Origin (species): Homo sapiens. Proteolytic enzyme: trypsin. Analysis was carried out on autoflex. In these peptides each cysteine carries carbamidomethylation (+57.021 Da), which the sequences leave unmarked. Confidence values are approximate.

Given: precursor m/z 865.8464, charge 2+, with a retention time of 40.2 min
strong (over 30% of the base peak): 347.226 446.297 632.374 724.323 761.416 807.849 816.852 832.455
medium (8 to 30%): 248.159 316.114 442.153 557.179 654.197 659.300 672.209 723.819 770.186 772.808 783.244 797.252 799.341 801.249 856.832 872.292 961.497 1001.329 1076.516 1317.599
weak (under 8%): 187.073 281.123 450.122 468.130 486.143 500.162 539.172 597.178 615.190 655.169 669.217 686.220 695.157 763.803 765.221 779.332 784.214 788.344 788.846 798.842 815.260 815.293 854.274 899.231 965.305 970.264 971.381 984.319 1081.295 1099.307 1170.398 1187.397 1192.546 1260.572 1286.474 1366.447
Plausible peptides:
1. GEEGS(+79.97)DDEAEWVVTK - high
Chemical formula: C69H104N17O33P | Calculated monoisotopic mass: 1729.6720 Da | Precursor error: +3.6 ppm | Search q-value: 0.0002 | Source protein: EH domain-containing protein 2 (EHD2, Q9NZN4) | Protein positions: 434-448 | Organism: Homo sapiens | Specificity: one end was not made by the enzyme | Residues the ladder does not order: G1-E2, G4-D6, T14-K15
Matched peaks: y2 at 248.16, y3 at 347.23, y4 at 446.30, y5 at 632.37, y6 at 761.42, y7 at 832.46, y8 at 961.50, y9 at 1076.52, y13^2 at 772.81, b2 at 187.07, b3 at 316.11, b6 at 655.17, b7 at 770.19, b8 at 899.23, b9 at 970.26, b10 at 1099.31, y11-98 at 1260.57, y12-98 at 1317.60, y12-98^2 at 659.30, y13-98^2 at 723.82, y13-18^2 at 763.80, y14-98^2 at 788.34, b5-98 at 442.15, b6-98 at 557.18, b7-98 at 672.21, b8-98 at 801.25, b9-98 at 872.29, b10-98 at 1001.33, b10-18 at 1081.30, b11-98 at 1187.40, b12-98 at 1286.47, b12-18 at 1366.45, precursor-98^2 at 816.85, precursor-18^2 at 856.83, y13-98^2+i at 724.32, y14-98^2+i at 788.85